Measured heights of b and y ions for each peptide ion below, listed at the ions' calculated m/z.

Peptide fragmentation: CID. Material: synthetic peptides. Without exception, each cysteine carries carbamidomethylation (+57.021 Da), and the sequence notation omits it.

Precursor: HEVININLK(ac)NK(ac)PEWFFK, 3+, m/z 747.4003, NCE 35
mz = 267.109 | i = 1 | label = b2
mz = 294.181 | i = 10 | label = y2
mz = 297.156 | i = 2 | label = b5++
mz = 366.177 | i = 2 | label = b3
mz = 410.719 | i = 3 | label = b7++
mz = 427.216 | i = 5 | label = y6++
mz = 441.250 | i = 20 | label = y3
mz = 467.261 | i = 6 | label = b8++
mz = 479.261 | i = 3 | label = b4
mz = 512.269 | i = 4 | label = y7++
mz = 552.314 | i = 11 | label = b9++
mz = 569.290 | i = 11 | label = y8++
mz = 593.304 | i = 7 | label = b5
mz = 609.336 | i = 4 | label = b10++
mz = 627.329 | i = 9 | label = y4
mz = 654.343 | i = 13 | label = y9++
mz = 694.388 | i = 100 | label = b11++
mz = 706.388 | i = 10 | label = b6
mz = 710.885 | i = 21 | label = y10++
mz = 756.372 | i = 2 | label = y5
mz = 767.906 | i = 6 | label = y11++
mz = 807.436 | i = 8 | label = b13++
mz = 820.431 | i = 13 | label = b7
mz = 824.448 | i = 3 | label = y12++
mz = 853.424 | i = 84 | label = y6
mz = 881.470 | i = 2 | label = y13++
mz = 900.476 | i = 28 | label = b14++
mz = 933.515 | i = 11 | label = b8
mz = 938.012 | i = 2 | label = y14++
mz = 974.010 | i = 38 | label = b15++
mz = 987.546 | i = 2 | label = y15++
mz = 1023.530 | i = 14 | label = y7
mz = 1047.544 | i = 43 | label = b16++
mz = 1103.621 | i = 8 | label = b9
mz = 1137.573 | i = 26 | label = y8
mz = 1217.664 | i = 6 | label = b10
mz = 1307.678 | i = 6 | label = y9
mz = 1387.769 | i = 4 | label = b11
mz = 1420.762 | i = 1 | label = y10

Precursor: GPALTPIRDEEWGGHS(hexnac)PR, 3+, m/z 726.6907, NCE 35
mz = 226.119 | i = 3 | label = b3
mz = 272.172 | i = 4 | label = y2
mz = 339.203 | i = 6 | label = b4
mz = 350.175 | i = 2 | label = y4++
mz = 378.685 | i = 1 | label = y5++
mz = 440.250 | i = 7 | label = b5
mz = 500.236 | i = 8 | label = y7++
mz = 562.283 | i = 12 | label = y3
mz = 564.757 | i = 3 | label = y8++
mz = 590.304 | i = 4 | label = b11++
mz = 629.278 | i = 5 | label = y9++
mz = 683.344 | i = 9 | label = b12++
mz = 686.792 | i = 2 | label = y10++
mz = 699.342 | i = 4 | label = y4
mz = 711.854 | i = 6 | label = b13++
mz = 740.365 | i = 3 | label = b14++
mz = 756.363 | i = 5 | label = y5
mz = 764.842 | i = 3 | label = y11++
mz = 806.488 | i = 1 | label = b8
mz = 808.894 | i = 21 | label = b15++
mz = 813.385 | i = 14 | label = y6
mz = 869.911 | i = 100 | label = y13++
mz = 920.435 | i = 77 | label = y14++
mz = 921.515 | i = 36 | label = b9
mz = 953.950 | i = 7 | label = b16++
mz = 976.977 | i = 26 | label = y15++
mz = 999.464 | i = 4 | label = y7
mz = 1012.495 | i = 25 | label = y16++
mz = 1050.558 | i = 4 | label = b10
mz = 1179.600 | i = 15 | label = b11
mz = 1365.680 | i = 2 | label = b12
mz = 1422.701 | i = 1 | label = b13
mz = 1479.723 | i = 1 | label = b14

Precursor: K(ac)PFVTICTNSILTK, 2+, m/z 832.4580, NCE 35
mz = 248.160 | i = 5 | label = y2
mz = 268.166 | i = 6 | label = b2
mz = 361.245 | i = 15 | label = y3
mz = 388.729 | i = 7 | label = y7++
mz = 415.234 | i = 28 | label = b3
mz = 468.745 | i = 5 | label = y8++
mz = 474.329 | i = 7 | label = y4
mz = 495.260 | i = 3 | label = b8++
mz = 514.302 | i = 21 | label = b4
mz = 552.281 | i = 1 | label = b9++
mz = 561.361 | i = 10 | label = y5
mz = 575.810 | i = 3 | label = y10++
mz = 595.797 | i = 9 | label = b10++
mz = 615.350 | i = 40 | label = b5
mz = 625.345 | i = 4 | label = y11++
mz = 652.339 | i = 8 | label = b11++
mz = 675.404 | i = 12 | label = y6
mz = 698.879 | i = 6 | label = y12++
mz = 708.881 | i = 13 | label = b12++
mz = 728.434 | i = 9 | label = b6
mz = 747.405 | i = 19 | label = y13++
mz = 759.405 | i = 14 | label = b13++
mz = 776.451 | i = 25 | label = y7
mz = 888.465 | i = 10 | label = b7
mz = 936.482 | i = 51 | label = y8
mz = 989.512 | i = 3 | label = b8
mz = 1049.566 | i = 36 | label = y9
mz = 1103.555 | i = 5 | label = b9
mz = 1150.614 | i = 100 | label = y10
mz = 1190.587 | i = 4 | label = b10
mz = 1249.682 | i = 25 | label = y11
mz = 1303.672 | i = 8 | label = b11
mz = 1396.750 | i = 17 | label = y12
mz = 1416.755 | i = 9 | label = b12
mz = 1493.803 | i = 3 | label = y13
mz = 1517.803 | i = 9 | label = b13

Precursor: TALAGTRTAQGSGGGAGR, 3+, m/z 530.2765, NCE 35
mz = 173.092 | i = 9 | label = b2
mz = 175.119 | i = 2 | label = y1
mz = 232.140 | i = 2 | label = y2
mz = 286.176 | i = 16 | label = b3
mz = 303.178 | i = 2 | label = y3
mz = 309.651 | i = 5 | label = y8++
mz = 357.213 | i = 20 | label = b4
mz = 360.199 | i = 5 | label = y4
mz = 373.681 | i = 8 | label = y9++
mz = 386.719 | i = 4 | label = b8++
mz = 409.199 | i = 3 | label = y10++
mz = 414.235 | i = 6 | label = b5
mz = 417.220 | i = 21 | label = y5
mz = 422.238 | i = 10 | label = b9++
mz = 459.723 | i = 3 | label = y11++
mz = 474.242 | i = 35 | label = y6
mz = 486.267 | i = 28 | label = b10++
mz = 514.778 | i = 22 | label = b11++
mz = 515.282 | i = 28 | label = b6
mz = 537.774 | i = 7 | label = y12++
mz = 558.294 | i = 32 | label = b12++
mz = 561.274 | i = 8 | label = y7
mz = 586.805 | i = 15 | label = b13++
mz = 588.297 | i = 19 | label = y13++
mz = 615.315 | i = 12 | label = b14++
mz = 616.808 | i = 100 | label = y14++
mz = 618.295 | i = 32 | label = y8
mz = 643.826 | i = 16 | label = b15++
mz = 652.327 | i = 92 | label = y15++
mz = 671.383 | i = 5 | label = b7
mz = 679.345 | i = 4 | label = b16++
mz = 707.855 | i = 7 | label = b17++
mz = 708.869 | i = 82 | label = y16++
mz = 744.387 | i = 3 | label = y17++
mz = 746.354 | i = 11 | label = y9
mz = 772.431 | i = 3 | label = b8
mz = 843.468 | i = 6 | label = b9
mz = 971.527 | i = 1 | label = b10

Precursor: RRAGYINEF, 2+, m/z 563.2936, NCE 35
mz = 166.086 | i = 3 | label = y1
mz = 295.129 | i = 2 | label = y2
mz = 302.669 | i = 4 | label = b5++
mz = 313.210 | i = 3 | label = b2
mz = 359.211 | i = 6 | label = b6++
mz = 384.247 | i = 2 | label = b3
mz = 409.172 | i = 2 | label = y3
mz = 416.233 | i = 22 | label = b7++
mz = 441.268 | i = 4 | label = b4
mz = 480.754 | i = 100 | label = b8++
mz = 485.243 | i = 1 | label = y8++
mz = 522.256 | i = 5 | label = y4
mz = 604.331 | i = 2 | label = b5
mz = 717.415 | i = 3 | label = b6
mz = 813.378 | i = 3 | label = y7
mz = 831.458 | i = 3 | label = b7
mz = 960.501 | i = 2 | label = b8
mz = 969.479 | i = 2 | label = y8

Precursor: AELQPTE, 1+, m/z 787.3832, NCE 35
mz = 249.108 | i = 4 | label = y2
mz = 314.171 | i = 13 | label = b3
mz = 346.161 | i = 100 | label = y3
mz = 442.230 | i = 52 | label = b4
mz = 474.219 | i = 13 | label = y4
mz = 539.282 | i = 5 | label = b5
mz = 587.304 | i = 14 | label = y5
mz = 640.330 | i = 20 | label = b6

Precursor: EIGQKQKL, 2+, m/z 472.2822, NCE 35
mz = 243.134 | i = 20 | label = b2
mz = 260.197 | i = 26 | label = y2
mz = 300.155 | i = 2 | label = b3
mz = 322.708 | i = 1 | label = y5++
mz = 342.687 | i = 12 | label = b6++
mz = 351.219 | i = 41 | label = y6++
mz = 388.255 | i = 18 | label = y3
mz = 406.735 | i = 100 | label = b7++
mz = 407.761 | i = 90 | label = y7++
mz = 428.214 | i = 7 | label = b4
mz = 516.350 | i = 28 | label = y4
mz = 556.309 | i = 6 | label = b5
mz = 644.409 | i = 10 | label = y5
mz = 684.367 | i = 20 | label = b6
mz = 701.430 | i = 98 | label = y6
mz = 812.462 | i = 7 | label = b7
mz = 814.515 | i = 1 | label = y7